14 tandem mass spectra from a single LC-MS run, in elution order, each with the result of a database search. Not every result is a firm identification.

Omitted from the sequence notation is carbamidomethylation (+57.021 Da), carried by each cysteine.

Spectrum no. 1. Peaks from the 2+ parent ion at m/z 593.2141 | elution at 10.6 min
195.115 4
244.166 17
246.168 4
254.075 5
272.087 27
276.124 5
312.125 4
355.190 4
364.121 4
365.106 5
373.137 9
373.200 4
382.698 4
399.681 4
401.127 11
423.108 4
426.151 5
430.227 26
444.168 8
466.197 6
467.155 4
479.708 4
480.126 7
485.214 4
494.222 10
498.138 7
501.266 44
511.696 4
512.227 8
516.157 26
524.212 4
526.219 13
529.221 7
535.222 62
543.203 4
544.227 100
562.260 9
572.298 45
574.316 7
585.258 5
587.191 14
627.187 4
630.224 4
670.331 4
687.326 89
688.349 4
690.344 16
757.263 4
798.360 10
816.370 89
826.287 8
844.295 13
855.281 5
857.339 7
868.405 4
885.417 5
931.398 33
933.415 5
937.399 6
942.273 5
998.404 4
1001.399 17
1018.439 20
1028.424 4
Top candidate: S(+79.97)SDEDAAGEPK - 90%; or SS(+79.97)DEDAAGEPK - 10%
The site of the modification is ambiguous.
Molecular formula: C43H69N12O25P
Precursor error: -8.3 ppm
Protein's organism: Homo sapiens
Order not fixed by the main ion series: G8-E9, P10-K11
Peaks accounted for for the first candidate: 244.166 (y2) | 272.087 (b3-H3PO4) | 399.681 (y8-H2O^2) | 401.127 (b4-H3PO4) | 430.227 (y4) | 466.197 (y9^2) | 501.266 (y5) | 516.157 (b5-H3PO4) | 544.227 (parent-H3PO4^2) | 572.298 (y6) | 587.191 (b6-H3PO4) | 687.326 (y7) | 798.360 (y8-H2O) | 816.370 (y8) | 844.295 (b9-H3PO4) | 931.398 (y9) | 942.273 (b9) | 1001.399 (y10-NH3) | 1018.439 (y10)

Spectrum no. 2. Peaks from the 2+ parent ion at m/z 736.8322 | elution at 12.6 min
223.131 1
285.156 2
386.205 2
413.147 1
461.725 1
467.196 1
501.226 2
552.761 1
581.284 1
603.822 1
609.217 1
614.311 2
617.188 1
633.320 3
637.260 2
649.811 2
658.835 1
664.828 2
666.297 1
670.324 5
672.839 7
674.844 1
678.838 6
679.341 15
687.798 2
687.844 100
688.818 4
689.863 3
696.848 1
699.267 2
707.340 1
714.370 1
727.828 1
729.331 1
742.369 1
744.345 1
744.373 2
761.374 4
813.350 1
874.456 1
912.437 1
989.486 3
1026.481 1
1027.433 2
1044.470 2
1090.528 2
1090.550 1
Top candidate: S(+79.97)SKTDLQGSASPSK - 70%; or SS(+79.97)KTDLQGSASPSK - 20%
The site of the modification is ambiguous.
Protein's organism: Homo sapiens
Peaks accounted for for the first candidate: 285.156 (b3-H3PO4) | 386.205 (b4-H3PO4) | 501.226 (b5-H3PO4) | 614.311 (b6-H3PO4) | 633.320 (y7) | 687.844 (parent-H3PO4^2) | 727.828 (parent-H2O^2) | 742.369 (b7-H3PO4) | 744.345 (y8-NH3) | 761.374 (y8) | 874.456 (y9) | 989.486 (y10) | 1090.528 (y11)

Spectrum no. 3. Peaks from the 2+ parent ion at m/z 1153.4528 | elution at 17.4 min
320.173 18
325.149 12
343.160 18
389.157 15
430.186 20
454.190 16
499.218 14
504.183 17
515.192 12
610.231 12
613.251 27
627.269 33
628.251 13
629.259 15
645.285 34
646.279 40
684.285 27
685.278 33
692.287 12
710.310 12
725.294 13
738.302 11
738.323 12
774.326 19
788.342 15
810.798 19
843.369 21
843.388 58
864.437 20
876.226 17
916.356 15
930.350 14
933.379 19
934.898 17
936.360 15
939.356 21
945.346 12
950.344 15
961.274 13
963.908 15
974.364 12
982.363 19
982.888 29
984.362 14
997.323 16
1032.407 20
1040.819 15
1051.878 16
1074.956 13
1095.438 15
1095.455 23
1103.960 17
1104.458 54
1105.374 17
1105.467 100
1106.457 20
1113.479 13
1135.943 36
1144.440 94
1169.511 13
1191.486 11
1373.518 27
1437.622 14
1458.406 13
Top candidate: ENVSSNAACPDHT(+79.97)PTPNDDGK - 90%
Molecular formula: C88H137N28O41PS
Precursor error: -1.9 ppm
Protein's organism: Homo sapiens
Order not fixed by the main ion series: E1-V3, S5-C9, P10-T13, P14-T15, P16-D19, G20-K21
Peaks accounted for: 325.149 (b3-H2O) | 343.160 (b3) | 430.186 (b4) | 499.218 (b5-H2O) | 613.251 (b6-H2O) | 627.269 (y6-H2O) | 628.251 (y6-NH3) | 645.285 (y6) | 684.285 (b7-H2O) | 685.278 (b7-NH3) | 843.388 (y8) | 916.356 (b9-NH3) | 930.350 (y17-NH3^2) | 933.379 (b9) | 982.363 (y18^2) | 1051.878 (b19^2) | 1104.458 (parent-H3PO4^2) | 1144.440 (parent-H2O^2) | 1373.518 (y12)

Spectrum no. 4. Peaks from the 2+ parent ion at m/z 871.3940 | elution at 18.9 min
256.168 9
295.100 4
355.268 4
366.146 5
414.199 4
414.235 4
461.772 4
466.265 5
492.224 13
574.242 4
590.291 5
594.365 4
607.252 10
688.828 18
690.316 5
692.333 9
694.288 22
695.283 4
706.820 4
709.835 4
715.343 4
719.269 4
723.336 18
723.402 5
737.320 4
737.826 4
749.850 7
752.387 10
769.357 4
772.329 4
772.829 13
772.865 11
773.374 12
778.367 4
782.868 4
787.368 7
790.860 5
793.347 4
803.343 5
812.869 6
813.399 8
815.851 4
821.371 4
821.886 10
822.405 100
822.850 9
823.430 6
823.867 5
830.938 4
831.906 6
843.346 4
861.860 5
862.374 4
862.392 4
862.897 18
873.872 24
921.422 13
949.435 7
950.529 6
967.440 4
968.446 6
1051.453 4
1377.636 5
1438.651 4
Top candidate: VVS(+79.97)PTKEQVSDTEDK - 99%
Molecular formula: C69H117N18O32P
Precursor error: -4.8 ppm
Protein's organism: Homo sapiens
Order not fixed by the main ion series: P4-K6, T12-K15
Peaks accounted for: 366.146 (b3) | 466.265 (b5-H3PO4) | 492.224 (y4) | 594.365 (b6-H3PO4) | 607.252 (y5) | 688.828 (y12^2) | 692.333 (b6) | 694.288 (y6) | 723.336 (y13-H3PO4^2) | 723.402 (b7-H3PO4) | 772.329 (y13^2) | 772.865 (y14-H3PO4^2) | 793.347 (y7) | 812.869 (y14-H2O^2) | 821.371 (b7) | 822.405 (parent-H3PO4^2) | 862.392 (parent-H2O^2) | 862.897 (parent-NH3^2) | 921.422 (y8) | 949.435 (b8) | 950.529 (b9-H3PO4)

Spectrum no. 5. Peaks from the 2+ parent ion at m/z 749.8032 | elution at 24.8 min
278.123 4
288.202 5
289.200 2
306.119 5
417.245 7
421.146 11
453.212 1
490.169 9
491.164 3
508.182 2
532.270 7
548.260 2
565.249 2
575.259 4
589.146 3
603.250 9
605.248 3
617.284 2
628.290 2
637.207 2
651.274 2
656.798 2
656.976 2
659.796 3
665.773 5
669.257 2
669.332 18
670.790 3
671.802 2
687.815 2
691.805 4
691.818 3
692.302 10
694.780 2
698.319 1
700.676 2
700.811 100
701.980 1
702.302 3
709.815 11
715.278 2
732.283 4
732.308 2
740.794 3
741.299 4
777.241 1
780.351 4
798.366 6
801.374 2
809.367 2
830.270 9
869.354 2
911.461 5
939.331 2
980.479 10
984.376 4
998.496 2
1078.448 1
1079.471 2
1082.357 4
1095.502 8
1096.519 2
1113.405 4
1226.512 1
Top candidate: (-17.03)-QGHDS(+79.97)LEHDELR - 99%
Molecular formula: C58H88N19O26P
Precursor error: +2.2 ppm
Protein's organism: Homo sapiens
Order not fixed by the main ion series: Q1-G2, L11-R12
Peaks accounted for: 278.123 (a3) | 288.202 (y2) | 306.119 (b3) | 417.245 (y3) | 421.146 (b4) | 490.169 (b5-H3PO4) | 532.270 (y4) | 548.260 (y9-H3PO4^2) | 603.250 (b6-H3PO4) | 665.773 (y10^2) | 669.332 (y5) | 700.811 (parent-H3PO4^2) | 740.794 (parent-H2O^2) | 741.299 (parent-H2O^2+i) | 798.366 (y6) | 830.270 (b7) | 869.354 (b8-H3PO4) | 911.461 (y7) | 980.479 (y8-H3PO4) | 984.376 (b9-H3PO4) | 1078.448 (y8) | 1082.357 (b9) | 1095.502 (y9-H3PO4) | 1226.512 (b11-H3PO4)

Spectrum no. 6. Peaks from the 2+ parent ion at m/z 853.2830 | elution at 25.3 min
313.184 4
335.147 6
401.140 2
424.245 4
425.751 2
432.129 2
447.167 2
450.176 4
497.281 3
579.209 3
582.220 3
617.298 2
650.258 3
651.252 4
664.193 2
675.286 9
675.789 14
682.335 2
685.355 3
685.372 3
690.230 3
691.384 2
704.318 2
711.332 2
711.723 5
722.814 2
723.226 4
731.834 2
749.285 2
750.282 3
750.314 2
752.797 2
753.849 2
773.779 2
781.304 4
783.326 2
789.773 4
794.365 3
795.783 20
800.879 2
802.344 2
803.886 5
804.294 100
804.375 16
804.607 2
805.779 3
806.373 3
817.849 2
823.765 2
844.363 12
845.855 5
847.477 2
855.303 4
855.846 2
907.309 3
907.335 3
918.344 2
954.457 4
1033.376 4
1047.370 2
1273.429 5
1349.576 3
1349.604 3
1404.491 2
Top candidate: (+42.01)-S(+79.97)NGYEDHMAEDCR - 99%
Molecular formula: C63H93N20O30PS2
Precursor error: -1.8 ppm
Protein's organism: Homo sapiens
Order not fixed by the main ion series: S1-E5, C12-R13
Peaks accounted for: 335.147 (y2) | 450.176 (y3) | 579.209 (y4) | 650.258 (y5) | 690.230 (b6-H3PO4) | 781.304 (y6) | 804.294 (parent-H3PO4^2) | 918.344 (y7) | 1033.376 (y8) | 1273.429 (b11-H3PO4)

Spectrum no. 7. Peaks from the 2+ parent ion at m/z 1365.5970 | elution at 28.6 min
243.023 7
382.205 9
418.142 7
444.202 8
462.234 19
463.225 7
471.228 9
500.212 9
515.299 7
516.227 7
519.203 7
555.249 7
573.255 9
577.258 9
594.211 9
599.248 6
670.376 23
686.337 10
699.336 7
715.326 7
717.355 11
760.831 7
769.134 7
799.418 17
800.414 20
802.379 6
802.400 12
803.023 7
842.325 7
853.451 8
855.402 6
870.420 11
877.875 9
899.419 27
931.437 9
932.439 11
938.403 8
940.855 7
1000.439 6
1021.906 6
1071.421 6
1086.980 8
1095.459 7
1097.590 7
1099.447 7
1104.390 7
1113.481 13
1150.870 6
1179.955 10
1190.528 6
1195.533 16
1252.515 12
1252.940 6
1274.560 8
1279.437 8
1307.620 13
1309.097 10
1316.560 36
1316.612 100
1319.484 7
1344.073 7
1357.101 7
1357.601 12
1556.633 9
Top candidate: LLKEGEEPTVYS(+79.97)DEEEPKDESAR - 50%; or LLKEGEEPTVY(+79.97)SDEEEPKDESAR - 20%; or LLKEGEEPT(+79.97)VYSDEEEPKDESAR - 20%
The site of the modification is ambiguous.
Protein's organism: Homo sapiens
Peaks accounted for for the first candidate: 462.234 (y4) | 577.258 (y5) | 670.376 (b6) | 799.418 (b7) | 802.400 (y7) | 931.437 (y8) | 932.439 (y8+i) | 1021.906 (y17-H2O^2) | 1095.459 (y18^2) | 1179.955 (y20-NH3^2) | 1190.528 (b20-H2O^2) | 1252.515 (y21^2) | 1316.612 (parent-H3PO4^2) | 1357.101 (parent-NH3^2) | 1357.601 (parent-NH3^2+i)

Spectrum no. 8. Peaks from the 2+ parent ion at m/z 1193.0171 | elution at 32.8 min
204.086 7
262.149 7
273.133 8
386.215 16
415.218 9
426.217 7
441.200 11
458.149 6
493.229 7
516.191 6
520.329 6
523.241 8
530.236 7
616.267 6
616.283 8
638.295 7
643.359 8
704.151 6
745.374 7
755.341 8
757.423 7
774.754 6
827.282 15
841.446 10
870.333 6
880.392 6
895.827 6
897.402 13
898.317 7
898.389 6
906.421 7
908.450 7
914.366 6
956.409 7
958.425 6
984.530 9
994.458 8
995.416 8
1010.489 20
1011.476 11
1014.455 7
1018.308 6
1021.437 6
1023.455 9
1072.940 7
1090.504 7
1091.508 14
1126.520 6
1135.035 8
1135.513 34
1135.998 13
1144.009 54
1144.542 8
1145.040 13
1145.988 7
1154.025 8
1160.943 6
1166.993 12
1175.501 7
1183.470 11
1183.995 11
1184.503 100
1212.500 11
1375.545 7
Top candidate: QISESTNHIYSNLANCS(+79.97)PNR - 90%
Molecular formula: C94H150N31O38PS
Precursor error: -0.8 ppm
Protein's organism: Homo sapiens
Order not fixed by the main ion series: Q1-H8, S11-L13, N15-S17, P18-R20
Peaks accounted for: 386.215 (y3) | 441.200 (b4-NH3) | 827.282 (y6) | 880.392 (b8-NH3) | 897.402 (b8) | 898.317 (y7) | 1010.489 (b9) | 1023.455 (y18-H3PO4^2) | 1144.009 (parent-H3PO4^2) | 1183.995 (parent-H2O^2) | 1184.503 (parent-NH3^2) | 1212.500 (y10) | 1375.545 (y11)

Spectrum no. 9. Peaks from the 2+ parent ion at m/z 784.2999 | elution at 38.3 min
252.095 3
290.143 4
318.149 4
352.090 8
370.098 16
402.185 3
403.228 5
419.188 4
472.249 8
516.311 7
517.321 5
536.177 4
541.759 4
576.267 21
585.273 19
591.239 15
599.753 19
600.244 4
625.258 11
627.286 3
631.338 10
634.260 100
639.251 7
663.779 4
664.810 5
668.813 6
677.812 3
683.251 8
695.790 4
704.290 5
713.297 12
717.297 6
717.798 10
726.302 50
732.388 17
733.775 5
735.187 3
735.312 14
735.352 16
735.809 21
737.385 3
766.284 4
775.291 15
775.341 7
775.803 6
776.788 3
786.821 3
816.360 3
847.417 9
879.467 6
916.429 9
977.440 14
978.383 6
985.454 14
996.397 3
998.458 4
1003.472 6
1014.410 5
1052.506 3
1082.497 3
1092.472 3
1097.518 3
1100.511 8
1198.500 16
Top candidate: TTS(+79.97)PSS(+79.97)DTDLLDR - 95%
Molecular formula: C56H96N16O32P2
Precursor error: +0.0 ppm
Protein's organism: Homo sapiens
Order not fixed by the main ion series: P4-S5, D12-R13
Peaks accounted for: 290.143 (y2) | 352.090 (b3-H2O) | 370.098 (b3) | 403.228 (y3) | 516.311 (y4) | 536.177 (b5-H2O) | 591.239 (y10-NH3^2) | 599.753 (y10^2) | 631.338 (y5) | 634.260 (y11-H3PO4^2) | 683.251 (y11^2) | 732.388 (y6) | 733.775 (y12^2) | 735.312 (parent-H3PO4^2) | 735.809 (parent-H3PO4^2+i) | 775.291 (parent-H2O^2) | 847.417 (y7) | 916.429 (y8-H3PO4) | 996.397 (y8-H2O) | 1003.472 (y9-H3PO4) | 1014.410 (y8) | 1100.511 (y10-H3PO4) | 1198.500 (y10)

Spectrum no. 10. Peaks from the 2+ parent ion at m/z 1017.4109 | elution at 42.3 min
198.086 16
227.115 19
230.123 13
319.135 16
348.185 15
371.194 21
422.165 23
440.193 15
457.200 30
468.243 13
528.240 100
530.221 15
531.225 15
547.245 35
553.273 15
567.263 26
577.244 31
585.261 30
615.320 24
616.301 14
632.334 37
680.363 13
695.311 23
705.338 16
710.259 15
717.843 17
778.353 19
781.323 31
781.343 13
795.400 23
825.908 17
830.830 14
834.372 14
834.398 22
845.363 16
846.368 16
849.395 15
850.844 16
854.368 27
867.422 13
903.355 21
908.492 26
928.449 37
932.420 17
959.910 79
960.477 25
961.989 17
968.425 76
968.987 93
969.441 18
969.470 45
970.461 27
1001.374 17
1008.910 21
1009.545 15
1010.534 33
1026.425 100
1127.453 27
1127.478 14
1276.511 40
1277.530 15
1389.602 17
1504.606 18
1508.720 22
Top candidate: DLFNGLDS(+79.97)EEEKDGEEK - 90%
Molecular formula: C81H125N20O39P
Precursor error: -3.8 ppm
Protein's organism: Homo sapiens
Order not fixed by the main ion series: F3-G5, L6-E10, D13-K17
Peaks accounted for: 530.221 (b5-NH3) | 547.245 (b5) | 577.244 (y5) | 695.311 (y12-H3PO4^2) | 705.338 (y6) | 834.372 (y7) | 854.368 (y15-H3PO4^2) | 903.355 (y15^2) | 959.910 (y16^2) | 968.425 (parent-H3PO4^2) | 1008.910 (parent-NH3^2) | 1276.511 (y11-H3PO4) | 1389.602 (y12-H3PO4)

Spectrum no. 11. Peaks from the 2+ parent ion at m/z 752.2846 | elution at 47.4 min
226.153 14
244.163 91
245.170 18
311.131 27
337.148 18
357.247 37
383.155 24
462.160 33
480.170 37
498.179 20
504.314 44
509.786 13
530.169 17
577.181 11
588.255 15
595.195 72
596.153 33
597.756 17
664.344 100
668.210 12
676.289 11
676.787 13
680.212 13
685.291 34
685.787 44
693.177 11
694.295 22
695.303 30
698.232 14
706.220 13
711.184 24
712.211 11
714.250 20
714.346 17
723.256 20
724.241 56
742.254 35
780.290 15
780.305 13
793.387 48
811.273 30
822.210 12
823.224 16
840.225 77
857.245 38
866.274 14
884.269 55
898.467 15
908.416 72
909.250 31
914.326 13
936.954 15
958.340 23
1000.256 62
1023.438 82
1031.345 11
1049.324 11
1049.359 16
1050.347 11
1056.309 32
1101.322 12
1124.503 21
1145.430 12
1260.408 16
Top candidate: (-17.03)-QTS(+79.97)TDDECFIPK - 50%; or (-17.03)-QT(+79.97)STDDECFIPK - 45%
The site of the modification is ambiguous.
Protein's organism: Homo sapiens
Peaks accounted for for the first candidate: 226.153 (y2-H2O) | 244.163 (y2) | 357.247 (y3) | 383.155 (b4-H3PO4) | 498.179 (b5-H3PO4) | 504.314 (y4) | 596.153 (b5) | 664.344 (y5) | 693.177 (b6-H2O) | 711.184 (b6) | 742.254 (b7-H3PO4) | 793.387 (y6) | 822.210 (b7-H2O) | 840.225 (b7) | 908.416 (y7) | 1000.256 (b8) | 1023.438 (y8) | 1260.408 (b10)

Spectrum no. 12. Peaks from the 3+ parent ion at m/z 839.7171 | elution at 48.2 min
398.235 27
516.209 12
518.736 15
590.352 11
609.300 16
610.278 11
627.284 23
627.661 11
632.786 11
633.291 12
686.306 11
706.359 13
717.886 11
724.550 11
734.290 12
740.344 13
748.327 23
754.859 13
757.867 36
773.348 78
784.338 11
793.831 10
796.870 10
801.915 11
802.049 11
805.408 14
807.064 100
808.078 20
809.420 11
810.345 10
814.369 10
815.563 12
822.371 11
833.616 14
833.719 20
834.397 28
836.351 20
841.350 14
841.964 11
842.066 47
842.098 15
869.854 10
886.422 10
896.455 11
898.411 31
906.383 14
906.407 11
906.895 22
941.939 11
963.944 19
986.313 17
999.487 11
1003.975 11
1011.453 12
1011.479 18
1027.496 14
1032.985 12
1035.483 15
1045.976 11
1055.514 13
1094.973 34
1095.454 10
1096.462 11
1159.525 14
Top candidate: SLKS(+79.97)PIQSDLDAFHSGFQTCAK - 85%
Molecular formula: C106H166N29O38PS
Precursor error: -4.5 ppm
Protein's organism: Homo sapiens
Order not fixed by the main ion series: S1-K3, P5-I6, S8-D9, L10-D11, A12-F13, S15-K22
Peaks accounted for: 398.235 (b4-H3PO4) | 518.736 (b9^2) | 627.284 (y11^2) | 632.786 (b11^2) | 633.291 (b11^2+i) | 706.359 (b6) | 807.064 (parent-H3PO4^3) | 833.719 (parent-H2O^3) | 834.397 (b7) | 898.411 (y8) | 906.407 (y16^2) | 1011.453 (b18-NH3^2) | 1011.479 (y18^2) | 1035.483 (y9) | 1045.976 (y19-H3PO4^2) | 1094.973 (y19^2)

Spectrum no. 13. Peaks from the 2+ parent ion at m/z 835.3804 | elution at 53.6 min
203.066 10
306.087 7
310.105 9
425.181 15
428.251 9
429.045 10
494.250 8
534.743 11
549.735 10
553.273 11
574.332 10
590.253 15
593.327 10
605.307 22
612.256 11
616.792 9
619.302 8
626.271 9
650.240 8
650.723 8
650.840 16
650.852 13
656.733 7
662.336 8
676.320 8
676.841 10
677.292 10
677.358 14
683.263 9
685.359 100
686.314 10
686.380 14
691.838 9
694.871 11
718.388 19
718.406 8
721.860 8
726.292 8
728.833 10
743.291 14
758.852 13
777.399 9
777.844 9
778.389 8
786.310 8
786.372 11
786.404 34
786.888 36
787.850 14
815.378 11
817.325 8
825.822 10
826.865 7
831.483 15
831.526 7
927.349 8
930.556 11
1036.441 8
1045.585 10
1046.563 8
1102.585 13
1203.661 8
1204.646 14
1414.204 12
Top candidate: SDS(+79.97)PTGDVLLDETLK - 95%
Molecular formula: C67H113N16O31P
Precursor error: -2.0 ppm
Protein's organism: Homo sapiens
Order not fixed by the main ion series: S1-D2, D11-K15
Peaks accounted for: 203.066 (b2) | 593.327 (y11-H2O^2) | 605.307 (y5) | 650.852 (y12^2) | 685.359 (y13-H3PO4^2) | 718.406 (y6) | 786.404 (parent-H3PO4^2) | 826.865 (parent-NH3^2) | 831.483 (y7) | 930.556 (y8) | 1045.585 (y9) | 1102.585 (y10) | 1203.661 (y11)

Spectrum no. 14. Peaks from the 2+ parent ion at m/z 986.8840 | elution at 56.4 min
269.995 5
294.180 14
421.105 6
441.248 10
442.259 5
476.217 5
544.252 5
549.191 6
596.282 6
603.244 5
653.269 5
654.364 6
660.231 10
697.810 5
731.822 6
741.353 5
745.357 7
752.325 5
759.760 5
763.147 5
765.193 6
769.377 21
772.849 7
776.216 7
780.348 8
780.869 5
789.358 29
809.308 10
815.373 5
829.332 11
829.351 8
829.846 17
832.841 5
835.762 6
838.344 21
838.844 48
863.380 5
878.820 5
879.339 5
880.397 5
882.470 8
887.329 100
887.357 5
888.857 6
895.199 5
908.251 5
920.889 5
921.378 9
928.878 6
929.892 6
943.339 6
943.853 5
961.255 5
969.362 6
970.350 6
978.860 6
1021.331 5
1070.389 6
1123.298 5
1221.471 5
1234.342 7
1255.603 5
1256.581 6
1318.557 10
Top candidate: AQPSS(+79.97)S(+79.97)EDELDNVFFK - 50%; or AQPS(+79.97)SS(+79.97)EDELDNVFFK - 20%; or AQPS(+79.97)S(+79.97)SEDELDNVFFK - 20%
The site of the modification is ambiguous.
Protein's organism: Homo sapiens
Peaks accounted for for the first candidate: 294.180 (y2) | 441.248 (y3) | 654.364 (y5) | 769.377 (y6) | 838.344 (y14-H3PO4^2) | 878.820 (y14-NH3^2) | 882.470 (y7) | 887.329 (y14^2) | 1255.603 (y10)

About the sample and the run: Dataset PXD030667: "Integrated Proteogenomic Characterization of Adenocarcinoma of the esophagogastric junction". Organism: Homo sapiens. Digestion of the proteins employed trypsin. Measurements were performed with autoflex as the instrument.